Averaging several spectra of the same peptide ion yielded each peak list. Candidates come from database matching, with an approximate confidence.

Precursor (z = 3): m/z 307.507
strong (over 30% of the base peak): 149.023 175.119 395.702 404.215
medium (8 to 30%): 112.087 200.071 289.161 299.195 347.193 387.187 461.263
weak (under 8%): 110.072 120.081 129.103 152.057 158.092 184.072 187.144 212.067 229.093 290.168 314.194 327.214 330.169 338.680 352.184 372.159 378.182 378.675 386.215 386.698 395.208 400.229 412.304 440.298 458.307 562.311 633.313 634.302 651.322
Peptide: INNTFRR
Confidence in the match: 99%
Modified residues: none
Formula: C39H65N15O11
Calculated mass: 919.4988 Da
Cleavages seen: 4 of 6
Protein: Isocitrate lyase (aceA, P0A9G6)
Organism: Escherichia coli
Stretches of unproven order: T4-R6
Identified fragments: 175.119 -> y1+, 290.168 -> y4++, 347.193 -> y5++, 404.215 -> y6++, 158.092 -> y1-NH3+, 461.263 -> y3-NH3+, 562.311 -> y4-NH3+, 338.680 -> y5-NH3++, 395.208 -> y6-H2O++, 395.702 -> y6-NH3++, 314.194 -> a3+, 229.093 -> NN internal, 112.087 -> immonium R-NH3, 120.081 -> immonium F

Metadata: Species sampled: Escherichia coli. Fragmentation was done with HCD.